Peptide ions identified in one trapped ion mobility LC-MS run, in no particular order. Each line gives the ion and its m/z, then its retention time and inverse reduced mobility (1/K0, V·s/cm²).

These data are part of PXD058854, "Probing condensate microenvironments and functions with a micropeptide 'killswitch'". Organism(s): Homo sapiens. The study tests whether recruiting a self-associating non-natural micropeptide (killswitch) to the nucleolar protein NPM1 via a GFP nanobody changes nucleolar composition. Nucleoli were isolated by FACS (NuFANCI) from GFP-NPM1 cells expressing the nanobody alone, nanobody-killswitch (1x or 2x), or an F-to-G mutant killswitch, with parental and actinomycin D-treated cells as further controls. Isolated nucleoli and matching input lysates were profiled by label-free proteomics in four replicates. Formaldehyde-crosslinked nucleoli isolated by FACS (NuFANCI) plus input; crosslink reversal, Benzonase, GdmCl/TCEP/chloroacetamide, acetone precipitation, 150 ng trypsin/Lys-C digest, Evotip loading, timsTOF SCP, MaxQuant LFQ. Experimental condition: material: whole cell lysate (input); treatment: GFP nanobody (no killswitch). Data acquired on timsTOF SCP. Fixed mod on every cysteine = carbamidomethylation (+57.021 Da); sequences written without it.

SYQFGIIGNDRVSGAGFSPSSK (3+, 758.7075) RT 39.0 min; 1/K0 = 0.913
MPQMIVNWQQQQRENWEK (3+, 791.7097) RT 39.6 min; 1/K0 = 0.923
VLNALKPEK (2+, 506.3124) RT 17.4 min; 1/K0 = 0.865
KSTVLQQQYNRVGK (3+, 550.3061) RT 16.1 min; 1/K0 = 0.822
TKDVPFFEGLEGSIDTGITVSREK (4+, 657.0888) RT 48.4 min; 1/K0 = 0.922
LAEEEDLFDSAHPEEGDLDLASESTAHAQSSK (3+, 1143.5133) RT 38.7 min; 1/K0 = 1.191
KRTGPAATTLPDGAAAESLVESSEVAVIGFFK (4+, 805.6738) RT 61.8 min; 1/K0 = 1.096
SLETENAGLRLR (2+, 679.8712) RT 25.3 min; 1/K0 = 1.013
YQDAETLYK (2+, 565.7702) RT 19.8 min; 1/K0 = 0.883
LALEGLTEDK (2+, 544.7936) RT 32.5 min; 1/K0 = 0.875
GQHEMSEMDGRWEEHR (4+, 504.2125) RT 17.7 min; 1/K0 = 0.761
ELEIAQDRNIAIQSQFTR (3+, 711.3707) RT 37.1 min; 1/K0 = 0.897
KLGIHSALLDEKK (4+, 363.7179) RT 21.0 min; 1/K0 = 0.710
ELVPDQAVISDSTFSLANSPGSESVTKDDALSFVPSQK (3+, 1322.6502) RT 51.9 min; 1/K0 = 1.271
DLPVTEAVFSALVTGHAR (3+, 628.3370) RT 58.0 min; 1/K0 = 0.926
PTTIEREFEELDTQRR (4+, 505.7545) RT 35.1 min; 1/K0 = 0.797
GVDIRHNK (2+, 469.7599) RT 10.8 min; 1/K0 = 0.824
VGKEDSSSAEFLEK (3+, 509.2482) RT 20.5 min; 1/K0 = 0.755
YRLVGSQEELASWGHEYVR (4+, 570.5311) RT 37.4 min; 1/K0 = 0.854
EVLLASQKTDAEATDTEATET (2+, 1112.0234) RT 26.6 min; 1/K0 = 1.200
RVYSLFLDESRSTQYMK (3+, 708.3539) RT 35.7 min; 1/K0 = 0.979
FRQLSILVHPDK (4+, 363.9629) RT 30.7 min; 1/K0 = 0.730
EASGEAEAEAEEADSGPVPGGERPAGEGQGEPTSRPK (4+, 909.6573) RT 21.3 min; 1/K0 = 1.050
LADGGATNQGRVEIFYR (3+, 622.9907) RT 30.5 min; 1/K0 = 0.861
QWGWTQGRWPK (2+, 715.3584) RT 34.6 min; 1/K0 = 0.999
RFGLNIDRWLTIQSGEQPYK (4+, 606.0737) RT 46.5 min; 1/K0 = 0.839
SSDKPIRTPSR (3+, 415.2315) RT 11.2 min; 1/K0 = 0.790
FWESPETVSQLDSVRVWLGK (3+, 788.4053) RT 53.1 min; 1/K0 = 1.008
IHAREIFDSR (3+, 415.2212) RT 18.5 min; 1/K0 = 0.749
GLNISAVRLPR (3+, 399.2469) RT 35.6 min; 1/K0 = 0.759
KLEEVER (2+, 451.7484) RT 11.5 min; 1/K0 = 0.805
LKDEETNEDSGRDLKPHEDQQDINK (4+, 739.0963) RT 13.6 min; 1/K0 = 0.945
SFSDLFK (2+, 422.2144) RT 38.7 min; 1/K0 = 0.746
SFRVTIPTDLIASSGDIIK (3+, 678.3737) RT 52.3 min; 1/K0 = 0.940
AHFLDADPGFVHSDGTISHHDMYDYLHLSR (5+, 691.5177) RT 41.2 min; 1/K0 = 0.950
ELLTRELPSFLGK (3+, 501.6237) RT 44.1 min; 1/K0 = 0.813
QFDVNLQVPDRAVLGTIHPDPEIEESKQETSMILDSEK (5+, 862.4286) RT 48.9 min; 1/K0 = 1.108
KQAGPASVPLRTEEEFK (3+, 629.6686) RT 24.9 min; 1/K0 = 0.916
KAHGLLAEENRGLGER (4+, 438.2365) RT 17.0 min; 1/K0 = 0.776
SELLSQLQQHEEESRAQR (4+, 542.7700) RT 27.0 min; 1/K0 = 0.807
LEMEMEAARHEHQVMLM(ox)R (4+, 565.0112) RT 28.1 min; 1/K0 = 0.874
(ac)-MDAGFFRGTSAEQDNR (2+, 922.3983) RT 37.9 min; 1/K0 = 1.178
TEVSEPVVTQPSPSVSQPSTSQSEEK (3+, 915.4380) RT 26.8 min; 1/K0 = 0.993
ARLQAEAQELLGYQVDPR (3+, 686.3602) RT 40.2 min; 1/K0 = 0.916
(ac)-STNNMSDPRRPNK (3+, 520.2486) RT 12.0 min; 1/K0 = 0.773
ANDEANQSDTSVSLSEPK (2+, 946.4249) RT 20.7 min; 1/K0 = 1.115
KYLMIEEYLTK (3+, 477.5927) RT 40.8 min; 1/K0 = 0.750
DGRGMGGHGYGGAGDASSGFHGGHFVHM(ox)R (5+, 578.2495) RT 17.8 min; 1/K0 = 0.893
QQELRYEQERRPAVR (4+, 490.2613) RT 14.1 min; 1/K0 = 0.779
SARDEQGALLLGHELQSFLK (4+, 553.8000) RT 51.3 min; 1/K0 = 0.816
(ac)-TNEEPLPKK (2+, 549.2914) RT 16.1 min; 1/K0 = 0.870
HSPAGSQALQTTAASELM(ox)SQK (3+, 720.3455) RT 31.5 min; 1/K0 = 0.988
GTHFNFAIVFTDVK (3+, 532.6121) RT 48.7 min; 1/K0 = 0.762
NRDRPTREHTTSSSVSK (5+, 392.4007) RT 10.2 min; 1/K0 = 0.730
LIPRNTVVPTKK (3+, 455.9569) RT 17.5 min; 1/K0 = 0.760
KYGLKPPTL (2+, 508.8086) RT 28.9 min; 1/K0 = 0.915
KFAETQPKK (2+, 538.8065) RT 10.7 min; 1/K0 = 0.862
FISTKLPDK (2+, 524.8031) RT 22.0 min; 1/K0 = 0.880